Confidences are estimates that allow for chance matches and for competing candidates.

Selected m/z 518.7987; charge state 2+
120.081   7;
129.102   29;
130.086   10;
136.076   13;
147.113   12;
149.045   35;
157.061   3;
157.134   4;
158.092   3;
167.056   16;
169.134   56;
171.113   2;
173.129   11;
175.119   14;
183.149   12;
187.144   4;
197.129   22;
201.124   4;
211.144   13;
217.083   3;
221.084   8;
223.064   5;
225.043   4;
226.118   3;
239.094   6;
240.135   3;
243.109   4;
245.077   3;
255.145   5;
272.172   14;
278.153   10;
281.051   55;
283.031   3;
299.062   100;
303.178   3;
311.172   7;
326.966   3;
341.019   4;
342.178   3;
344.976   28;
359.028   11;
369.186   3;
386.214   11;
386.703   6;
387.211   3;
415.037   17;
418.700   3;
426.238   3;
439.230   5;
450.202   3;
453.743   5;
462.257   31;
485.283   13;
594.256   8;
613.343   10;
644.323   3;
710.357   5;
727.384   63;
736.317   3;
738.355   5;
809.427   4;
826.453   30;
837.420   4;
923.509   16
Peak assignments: 175.119 is y1, 272.172 is y2, 386.214 is y3, 485.283 is y4, 613.343 is y5, 727.384 is y6, 826.453 is y7, 923.509 is y8, 462.257 is y8^2, 211.144 is b2, 158.092 is y1-17, 255.145 is y2-17, 369.186 is y3-17, 710.357 is y6-17, 809.427 is y7-17, 453.743 is y8-17^2, 183.149 is a2, 311.172 is internal PVN, 342.178 is internal VNQ, 439.230 is internal PVNQ
Ranking:
#1 IPVNQVNPR (firm, 99%)
Modifications: none
Elemental formula: C45H77N15O13
Error: +0.3 ppm
Matched intensity: 33%
From protein: Sodium/potassium-transporting ATPase subunit alpha-1 (Atp1a1, Q8VDN2)
Residues: 650-658
Protein's organism: Mus musculus
Specificity: one end was not made by the enzyme
Order not shown by the fragments: none

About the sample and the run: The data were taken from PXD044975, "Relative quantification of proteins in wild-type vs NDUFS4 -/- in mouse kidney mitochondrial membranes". The biological source of the sample is Mus musculus. Sample conditions: material: kidney mitochondrial membranes; genotype: wild type; health: healthy; time: age 4-5 weeks. The proteins were cleaved with trypsin. Fragmentation was carried out by HCD, with Q Exactive HF as the instrument.